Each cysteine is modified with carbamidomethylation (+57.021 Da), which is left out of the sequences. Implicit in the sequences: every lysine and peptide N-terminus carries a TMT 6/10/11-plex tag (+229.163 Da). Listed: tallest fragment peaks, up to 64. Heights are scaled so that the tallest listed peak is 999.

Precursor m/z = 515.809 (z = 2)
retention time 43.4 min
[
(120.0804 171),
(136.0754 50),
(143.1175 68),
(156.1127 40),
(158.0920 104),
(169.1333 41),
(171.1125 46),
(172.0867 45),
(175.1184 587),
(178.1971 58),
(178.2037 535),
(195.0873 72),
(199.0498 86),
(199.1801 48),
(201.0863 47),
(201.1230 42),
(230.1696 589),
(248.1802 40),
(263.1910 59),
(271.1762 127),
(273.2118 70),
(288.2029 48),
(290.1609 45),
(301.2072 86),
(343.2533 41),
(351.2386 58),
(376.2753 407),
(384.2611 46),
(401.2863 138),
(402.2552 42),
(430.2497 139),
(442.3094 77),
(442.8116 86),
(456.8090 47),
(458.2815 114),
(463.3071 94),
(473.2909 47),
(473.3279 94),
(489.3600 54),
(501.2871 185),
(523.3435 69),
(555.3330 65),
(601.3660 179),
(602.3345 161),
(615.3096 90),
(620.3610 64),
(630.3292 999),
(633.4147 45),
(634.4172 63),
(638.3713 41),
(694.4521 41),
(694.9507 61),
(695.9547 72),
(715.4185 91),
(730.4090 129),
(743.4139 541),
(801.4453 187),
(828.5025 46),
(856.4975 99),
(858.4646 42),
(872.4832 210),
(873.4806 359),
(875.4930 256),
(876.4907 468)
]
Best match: AEAELLR
Assignment confidence: very high, 99%
Alternative assignments: none close
Mods: only the fixed ones; Molecular formula: C42[13C]4H80N11[15N]O14; Matched intensity: 49%; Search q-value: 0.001; Protein's organism: Mus musculus; Precursor neutral mass: 1029.603 Da; Stretches of unproven order: none
Peak identities:
[
(120.0804 171) (?),
(136.0754 50) (?),
(143.1175 68) (?),
(156.1127 40) (?),
(158.0920 104) (y1-NH3+),
(169.1333 41) (?),
(171.1125 46) (?),
(172.0867 45) (?),
(175.1184 587) (y1+),
(178.1971 58) (?),
(178.2037 535) (?),
(195.0873 72) (?),
(199.0498 86) (?),
(199.1801 48) (?),
(201.0863 47) (?),
(201.1230 42) (?),
(230.1696 589) (whole tag),
(248.1802 40) (?),
(263.1910 59) (?),
(271.1762 127) (y2-NH3+),
(273.2118 70) (a1+),
(288.2029 48) (y2+),
(290.1609 45) (?),
(301.2072 86) (b1+),
(343.2533 41) (?),
(351.2386 58) (?),
(376.2753 407) (?),
(384.2611 46) (y3-NH3+),
(401.2863 138) (y3+),
(402.2552 42) (a2+),
(430.2497 139) (b2+),
(442.3094 77) (?),
(442.8116 86) (?),
(456.8090 47) (?),
(458.2815 114) (?),
(463.3071 94) (?),
(473.2909 47) (a3+),
(473.3279 94) (?),
(489.3600 54) (?),
(501.2871 185) (b3+),
(523.3435 69) (?),
(555.3330 65) (?),
(601.3660 179) (y5+),
(602.3345 161) (a4+),
(615.3096 90) (?),
(620.3610 64) (?),
(630.3292 999) (b4+),
(633.4147 45) (?),
(634.4172 63) (?),
(638.3713 41) (?),
(694.4521 41) (?),
(694.9507 61) (?),
(695.9547 72) (?),
(715.4185 91) (a5+),
(730.4090 129) (y6+),
(743.4139 541) (b5+),
(801.4453 187) (?),
(828.5025 46) (a6+),
(856.4975 99) (b6+),
(858.4646 42) (?),
(872.4832 210) (?),
(873.4806 359) (?),
(875.4930 256) (?),
(876.4907 468) (?)
]

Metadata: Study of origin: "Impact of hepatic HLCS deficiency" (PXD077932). The sample originates from Mus musculus. Recorded for this sample: run type: fraction series; material: liver; genotype: Hlcs floxed; time: 24 h fasted; tmt mix: eGFP-injected control and iCre-injected Hlcs liver knockout; fraction: 24. Protease for the digest: trypsin. The fragmentation method was HCD, and the measurements were made on Orbitrap Fusion Lumos.